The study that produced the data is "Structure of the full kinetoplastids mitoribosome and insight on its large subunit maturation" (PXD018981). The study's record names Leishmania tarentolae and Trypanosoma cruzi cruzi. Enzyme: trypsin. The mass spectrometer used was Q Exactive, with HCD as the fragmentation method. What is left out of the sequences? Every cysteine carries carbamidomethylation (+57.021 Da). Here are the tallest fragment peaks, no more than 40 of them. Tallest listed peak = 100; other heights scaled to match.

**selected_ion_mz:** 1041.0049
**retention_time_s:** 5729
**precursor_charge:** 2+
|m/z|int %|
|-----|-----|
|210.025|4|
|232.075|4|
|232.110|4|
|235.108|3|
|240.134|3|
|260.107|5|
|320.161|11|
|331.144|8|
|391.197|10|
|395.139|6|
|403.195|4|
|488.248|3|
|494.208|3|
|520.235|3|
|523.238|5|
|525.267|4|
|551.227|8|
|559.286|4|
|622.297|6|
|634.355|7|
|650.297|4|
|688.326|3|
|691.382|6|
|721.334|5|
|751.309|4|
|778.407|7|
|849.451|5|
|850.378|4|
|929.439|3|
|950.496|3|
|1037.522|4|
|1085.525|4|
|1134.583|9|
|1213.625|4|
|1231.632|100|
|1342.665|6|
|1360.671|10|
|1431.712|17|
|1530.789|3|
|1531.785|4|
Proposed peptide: GVYACVAEPPSTASGPYAGVK - firm, 99%
Formula: C92H141N23O30S; Calculated mass: 2079.9935 Da; Mass error: +0.8 ppm; Species: Leishmania tarentolae; Order not fixed by the main ion series: G1-Y3, P16-K21
Fragment matches: 1231.632 (y13) | 1431.712 (y15) | 320.161 (b3) | 1360.671 (y14) | 391.197 (b4) | 1134.583 (y12) | 331.144 (int ACV) | 551.227 (b5) | 778.407 (y8) | 634.355 (y6) | 395.139 (int YAC) | 691.382 (y7) | 1342.665 (y14-H2O) | 260.107 (int CV) | 721.334 (b7) | 849.451 (y9) | 1213.625 (y13-H2O) | 650.297 (b6) | 232.110 (int CV-CO) | 232.075 (int AC) | 1531.785 (y16 iso1) | 1037.522 (y11) | 559.286 (y12-NH3(2+)) | 850.378 (b8) | 488.248 (int PYAGV) | 494.208 (int VYAC) | 1530.789 (y16) | 950.496 (y10) | 235.108 (int YA)